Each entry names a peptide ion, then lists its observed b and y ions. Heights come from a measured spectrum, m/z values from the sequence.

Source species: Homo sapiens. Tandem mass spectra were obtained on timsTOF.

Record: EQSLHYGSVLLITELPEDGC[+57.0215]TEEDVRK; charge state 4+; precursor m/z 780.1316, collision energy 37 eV
402.2823 32 y3
451.7038 43 b8++
501.2380 46 b9++
517.3093 17 y4
557.7800 36 b10++
604.7642 26 y10++
614.3220 30 b11++
646.3519 23 y5
669.2855 23 y11++
670.8641 22 b12++
717.8119 85 y12++
721.3879 4 b13++
758.3468 18 b6
774.3539 100 y13++
775.3945 18 y6
876.4421 13 y7
889.3991 56 y15++
890.9776 15 b16++
902.4003 20 b8
945.9411 9 y16++
1001.4687 17 b9
1002.4832 12 y17++
1093.4943 27 y9
1114.5527 32 b10
1208.5212 20 y10
1227.6368 5 b11
1434.6166 23 y12

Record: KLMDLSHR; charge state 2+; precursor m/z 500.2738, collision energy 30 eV
399.2099 30 y3
512.2939 53 y4
601.3378 17 b5
627.3209 27 y5
758.3614 100 y6
871.4454 25 y7

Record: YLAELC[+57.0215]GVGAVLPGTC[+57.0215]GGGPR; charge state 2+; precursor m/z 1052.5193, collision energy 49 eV
477.2344 35 b4
590.3184 36 b5
603.2668 97 y6
858.3887 100 y9
971.4727 47 y10
1034.4976 43 b10
1070.5411 44 y11
1133.5659 31 b11
1141.5782 25 y12
1198.5997 17 y13
1354.6896 22 y15
1514.7202 34 y16

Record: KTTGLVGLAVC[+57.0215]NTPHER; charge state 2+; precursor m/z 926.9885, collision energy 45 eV
331.1976 82 b3
501.3031 82 b5
600.3715 60 b6
770.4771 99 b8
913.3945 100 y7
1083.5000 64 y9
1315.7039 39 b13
1352.6740 67 y12
1412.7566 11 b14
1465.7581 56 y13

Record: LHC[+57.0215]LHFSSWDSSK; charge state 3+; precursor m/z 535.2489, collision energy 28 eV
234.1448 65 y2
251.1503 48 b2
321.1768 46 y3
404.6998 60 b6++
411.1809 30 b3
436.2038 94 y4
524.2650 26 b4
540.7409 74 y9++
622.2831 53 y5
642.2849 35 b10++
661.3239 6 b5
677.2982 100 y11++
685.8010 49 b11++
709.3151 64 y6
745.8277 39 y12++
796.3472 19 y7
943.4156 44 y8

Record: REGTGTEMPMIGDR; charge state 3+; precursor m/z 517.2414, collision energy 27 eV
286.1510 40 b2
344.6760 100 y6++
347.1674 74 y3
444.2201 46 b4
460.2514 54 y4
501.2416 42 b5
591.2919 86 y5
602.2784 11 b11++
602.2892 48 b6
688.3447 65 y6
731.3318 84 b7
819.3851 33 y7
862.3723 33 b8
1090.4656 13 b10

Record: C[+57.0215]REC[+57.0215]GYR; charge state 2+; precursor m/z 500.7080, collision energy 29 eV
395.2037 49 y3
446.1816 61 b3
555.2344 58 y4
663.2338 52 b5
684.2770 100 y5
826.2971 89 b6

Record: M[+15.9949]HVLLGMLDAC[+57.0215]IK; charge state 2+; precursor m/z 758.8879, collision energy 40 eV
285.1016 100 b2
384.1700 45 b3
420.2275 46 y3
491.2646 64 y4
497.2541 48 b4
606.2916 59 y5
610.3381 44 b5
719.3756 73 y6
798.4001 45 b7
850.4161 52 y7
907.4376 39 y8
911.4841 27 b8
1020.5217 66 y9
1133.6057 41 y10
1257.5789 22 b11

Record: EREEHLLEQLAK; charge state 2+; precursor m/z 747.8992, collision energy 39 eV
218.1499 8 y2
459.2926 90 y4
544.2361 100 b4
588.3351 61 y5
681.2951 75 b5
814.5033 21 y7
907.4632 43 b7
1036.5059 58 b8
1348.6855 61 b11

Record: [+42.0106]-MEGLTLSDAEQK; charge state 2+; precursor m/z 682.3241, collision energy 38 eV
275.1714 30 y2
303.1009 32 b2
360.1224 33 b3
404.2140 17 y3
473.2065 6 b4
475.2511 17 y4
574.2542 17 b5
590.2780 26 y5
677.3101 100 y6
687.3382 11 b6
774.3702 15 b7
790.3941 35 y7
891.4418 29 y8
1004.5259 22 y9
1061.5474 18 y10
1190.5900 12 y11

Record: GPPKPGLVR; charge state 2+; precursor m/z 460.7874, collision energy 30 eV
252.1343 18 b3
444.2929 26 y4
541.3456 37 y5
647.3875 18 b7
669.4406 27 y6
766.4934 100 y7